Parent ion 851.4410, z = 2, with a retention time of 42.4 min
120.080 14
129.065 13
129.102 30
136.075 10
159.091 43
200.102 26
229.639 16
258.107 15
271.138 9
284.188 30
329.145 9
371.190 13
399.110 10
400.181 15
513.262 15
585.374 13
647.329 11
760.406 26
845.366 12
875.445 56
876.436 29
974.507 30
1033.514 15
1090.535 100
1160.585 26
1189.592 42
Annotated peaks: y9+ at 1033.51, y10+ +G at 1090.54, y11+ +V at 1189.59, b3+ +AAG at 200.10, b4+ +A at 271.14, b5+ +E at 400.18, b6+ +L at 513.26, y1-H2O+ at 129.10, internal-GAE at 258.11, internal-AGAE at 329.15, internal-GAEL at 371.19
Rank 1: AAGAELVGMEDLADLVK
Confidence: probable, 90%
Chemical formula: C73H124N18O26S
Calculated mass: 1700.8655 Da
Precursor error: +1.2 ppm
Share of listed intensity explained: 46%
Backbone bonds with an ion: 6 of 16
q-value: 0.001
Measured neutral mass: 1700.867 Da
Order not shown by the fragments: A1-G3, M9-K17

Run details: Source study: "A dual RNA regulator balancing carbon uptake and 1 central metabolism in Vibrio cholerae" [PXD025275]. The biological source of the sample is Vibrio cholerae O1 biovar El Tor str. N16961. Co-immunoprecipitation proteomics to identify proteins binding the small protein VcdP in Vibrio cholerae. Wild-type cells carrying an empty vector control or a SPA-tagged VcdP over-expression plasmid were pulled down with anti-FLAG antibody, in three replicates each. The sample: material: cell lysate immunoprecipitate; genotype: wild type with SPA-tagged vcdP over-expression plasmid; treatment: anti-FLAG pull-down; medium: LB; time: mid-log phase. The enzyme used for digestion was trypsin. Tandem mass spectra were obtained on Q Exactive Plus by means of HCD fragmentation.